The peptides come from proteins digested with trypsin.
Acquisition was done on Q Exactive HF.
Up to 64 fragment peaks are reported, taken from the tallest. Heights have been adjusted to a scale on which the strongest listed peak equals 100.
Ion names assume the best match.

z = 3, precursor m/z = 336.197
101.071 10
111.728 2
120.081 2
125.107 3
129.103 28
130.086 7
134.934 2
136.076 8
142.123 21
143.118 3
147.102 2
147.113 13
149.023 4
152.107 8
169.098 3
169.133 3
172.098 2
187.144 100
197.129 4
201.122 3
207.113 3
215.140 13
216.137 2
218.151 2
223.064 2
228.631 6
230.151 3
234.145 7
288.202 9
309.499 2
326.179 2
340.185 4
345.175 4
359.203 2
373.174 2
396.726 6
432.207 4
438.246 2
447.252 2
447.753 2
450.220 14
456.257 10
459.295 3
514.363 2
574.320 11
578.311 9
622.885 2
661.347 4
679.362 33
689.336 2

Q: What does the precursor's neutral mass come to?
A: 1005.569 Da, found by subtracting 1.00728 from the m/z and multiplying the difference by 3.

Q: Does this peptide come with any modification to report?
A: None to report.

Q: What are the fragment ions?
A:
147.11  y1 +K
234.15  y2 +S
450.22  y4 +DT
578.31  y5 +K
679.36  y6 +T
340.19  y6^2+
396.73  y7^2+ +I
447.25  y8^2+ +T
215.14  b2 +LT
129.10  y1-H2O
130.09  y1-NH3
216.14  y2-H2O
432.21  y4-H2O
661.35  y6-H2O
438.25  y8-H2O^2+
197.13  b2-H2O
187.14  a2
230.15  int(TK)
345.18  int(TKD)

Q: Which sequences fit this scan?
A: LTITKDTSK
Est. probability: 0.99

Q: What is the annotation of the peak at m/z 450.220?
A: The peak at m/z 450.220 is y4: the last 4 residues (DTSK), charge 1+.

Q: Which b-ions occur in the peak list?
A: b2.